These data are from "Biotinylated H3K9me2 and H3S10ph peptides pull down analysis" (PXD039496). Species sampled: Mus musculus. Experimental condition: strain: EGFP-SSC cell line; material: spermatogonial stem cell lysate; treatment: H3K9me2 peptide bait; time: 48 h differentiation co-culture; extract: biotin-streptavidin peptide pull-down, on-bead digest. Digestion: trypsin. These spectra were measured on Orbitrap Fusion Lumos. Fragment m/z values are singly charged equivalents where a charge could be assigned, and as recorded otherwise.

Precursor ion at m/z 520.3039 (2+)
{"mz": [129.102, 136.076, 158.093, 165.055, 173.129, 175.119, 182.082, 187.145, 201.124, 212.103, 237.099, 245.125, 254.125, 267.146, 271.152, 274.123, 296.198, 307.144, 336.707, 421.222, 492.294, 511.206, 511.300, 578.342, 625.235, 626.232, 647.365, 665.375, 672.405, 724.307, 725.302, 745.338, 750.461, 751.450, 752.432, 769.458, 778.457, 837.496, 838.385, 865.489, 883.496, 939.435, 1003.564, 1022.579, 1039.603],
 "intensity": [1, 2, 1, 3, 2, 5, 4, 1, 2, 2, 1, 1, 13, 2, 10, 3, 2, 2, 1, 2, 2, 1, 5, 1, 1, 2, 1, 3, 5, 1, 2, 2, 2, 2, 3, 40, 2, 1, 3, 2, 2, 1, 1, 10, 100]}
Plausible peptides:
1. NRPPLSLSR (99%)
Theoretical neutral mass: 1038.5934 Da
Precursor error: -0.2 ppm
Explained intensity: 78%
Backbone bonds with an ion: 6 of 8
Protein: Large ribosomal subunit protein eL18 (Rpl18, P35980)
Protein positions: 57-65
Organism: Mus musculus
Observed mass: 1038.593 Da
Peptide ends: one end was not made by the enzyme
Stretches of unproven order: N1-R2, P4-L5
What each peak is:
mz,ion
175.119,y1
672.405,y6
336.707,y6++
769.458,y7
271.152,b2
578.342,b5
665.375,b6
778.457,b7
865.489,b8
158.093,y1-NH3
245.125,y2-NH3
751.450,y7-H2O
752.432,y7-NH3
254.125,b2-NH3
647.365,b6-H2O
750.461,a7
837.496,a8
511.300,parent-H2O++
1039.603,parent